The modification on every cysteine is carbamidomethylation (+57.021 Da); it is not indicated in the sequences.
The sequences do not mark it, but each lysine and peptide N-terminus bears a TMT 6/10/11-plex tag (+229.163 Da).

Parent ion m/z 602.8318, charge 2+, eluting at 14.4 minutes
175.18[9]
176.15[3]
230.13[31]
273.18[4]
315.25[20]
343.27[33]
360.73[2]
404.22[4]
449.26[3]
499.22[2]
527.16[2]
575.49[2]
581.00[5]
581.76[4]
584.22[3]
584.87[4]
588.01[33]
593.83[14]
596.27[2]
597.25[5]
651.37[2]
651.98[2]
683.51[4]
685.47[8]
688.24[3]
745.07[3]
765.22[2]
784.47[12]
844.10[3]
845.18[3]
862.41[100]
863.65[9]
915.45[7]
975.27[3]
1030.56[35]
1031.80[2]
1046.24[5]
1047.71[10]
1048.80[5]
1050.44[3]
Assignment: LPSGTVMDR (0.99)
PTMs: only the fixed ones; Formula: C48[13C]4H90N13[15N]O16S; Theoretical neutral mass: 1203.6484 Da; Explained intensity: 61%; Bonds covered: 6 of 8; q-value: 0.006; Neutral mass: 1203.649 Da; Residues whose order the peaks leave open: S3-T5
Interpreted peaks: 175.18 -> y1, 273.18 -> y2-17, 315.25 -> a1, 343.27 -> b1, 404.22 -> y3-17, 593.83 -> parent-18^2+, 685.47 -> b5, 765.22 -> y7, 784.47 -> b6, 862.41 -> y8, 915.45 -> b7, 1030.56 -> b8

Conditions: Organisms in this study: Homo sapiens and Mus musculus. Experimental condition: material: sorted blood reticulocytes; method: TMT multiplexed, SPS-MS3 with FAIMS; fraction: BPRP fraction 06. The proteins were cleaved with trypsin. Frag. method: CID. Fragments were measured at unit resolution, so match them within 0.5 m/z.